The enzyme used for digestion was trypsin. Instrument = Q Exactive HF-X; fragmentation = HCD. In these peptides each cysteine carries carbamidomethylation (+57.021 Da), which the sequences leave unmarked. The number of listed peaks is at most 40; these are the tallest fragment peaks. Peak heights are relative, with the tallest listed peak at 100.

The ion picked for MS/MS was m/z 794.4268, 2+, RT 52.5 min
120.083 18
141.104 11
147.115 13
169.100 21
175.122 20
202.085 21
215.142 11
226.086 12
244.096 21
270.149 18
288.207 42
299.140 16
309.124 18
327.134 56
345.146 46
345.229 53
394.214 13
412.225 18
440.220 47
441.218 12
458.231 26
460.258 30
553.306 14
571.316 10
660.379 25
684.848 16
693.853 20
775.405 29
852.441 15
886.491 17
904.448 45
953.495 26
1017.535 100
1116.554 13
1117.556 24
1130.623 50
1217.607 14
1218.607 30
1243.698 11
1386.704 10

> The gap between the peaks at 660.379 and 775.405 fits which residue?
A difference of 115.026 is observed; it matches aspartate (D), residue mass 115.027.

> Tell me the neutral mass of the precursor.
1586.839 Da, which is the difference m/z − 1.00728 multiplied by 2.

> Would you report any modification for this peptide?
Yes; deamidation on N11.

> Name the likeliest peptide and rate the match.
ENTLILEDSIN[+0.9840]GIR [secure, 99%]

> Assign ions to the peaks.
175.122  y(1)
215.142  TL internal
226.086  b(2)-H2O
244.096  b(2)
288.207  y(2)
327.134  b(3)-H2O
345.146  b(3)
345.229  y(3)
440.220  b(4)-H2O
458.231  b(4)
460.258  y(4)
553.306  b(5)-H2O
571.316  b(5)
660.379  y(6)
775.405  y(7)
904.448  y(8)
1017.535  y(9)
1130.623  y(10)
1243.698  y(11)

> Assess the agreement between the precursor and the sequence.
Theoretical m/z = 794.4149, thus error = +15.0 ppm.

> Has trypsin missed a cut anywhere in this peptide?
Missed sites: 0.

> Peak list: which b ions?
b2, b3, b4 and b5.